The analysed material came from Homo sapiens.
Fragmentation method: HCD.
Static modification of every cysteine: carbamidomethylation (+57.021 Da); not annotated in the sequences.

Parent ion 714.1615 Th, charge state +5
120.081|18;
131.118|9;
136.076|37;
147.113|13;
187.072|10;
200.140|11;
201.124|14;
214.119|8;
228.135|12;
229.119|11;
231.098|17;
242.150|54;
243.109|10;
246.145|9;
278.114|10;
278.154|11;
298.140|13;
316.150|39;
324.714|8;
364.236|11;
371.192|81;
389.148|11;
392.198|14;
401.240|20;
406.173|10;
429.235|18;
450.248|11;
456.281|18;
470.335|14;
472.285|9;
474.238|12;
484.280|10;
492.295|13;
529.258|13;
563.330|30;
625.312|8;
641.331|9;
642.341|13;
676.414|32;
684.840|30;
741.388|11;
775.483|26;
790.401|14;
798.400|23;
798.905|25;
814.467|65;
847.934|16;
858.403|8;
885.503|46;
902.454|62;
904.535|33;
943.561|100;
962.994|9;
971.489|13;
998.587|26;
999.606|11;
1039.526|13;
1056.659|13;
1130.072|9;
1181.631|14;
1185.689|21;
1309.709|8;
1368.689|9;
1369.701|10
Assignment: LIHQALVEYNQFGETEVNLSELHPYLHNMK (99%)
Modifications: none
Error: +1.3 ppm
Explained intensity: 41%
Protein: Receptor-type tyrosine-protein phosphatase C (PTPRC, P08575)
Location: 904-933
Organism: Homo sapiens
Neutral mass: 3565.771 Da
Residues whose order the peaks leave open: L1-H3, Y9-N10, F12-E14, T15-E16, E21-L22, P24-Y25
Peak annotations:
imm F: 120.081
imm Y: 136.076
y1: 147.113
y2: 278.154
b3: 364.236
y3: 392.198
internal YNQ: 406.173
internal IHQA: 450.248
b4: 492.295
y4: 529.258
b5: 563.330
y5-NH3: 625.312
y10^2+: 641.331
y5: 642.341
b6: 676.414
y11^2+: 684.840
y12^2+: 741.388
b7: 775.483
y13^2+: 798.400
y13^2+ iso1: 798.905
y14^2+: 847.934
y7: 902.454
b8: 904.535
y16^2+: 962.994
y8: 1039.526
b10: 1181.631
b11: 1309.709
y11: 1368.689
y11 iso1: 1369.701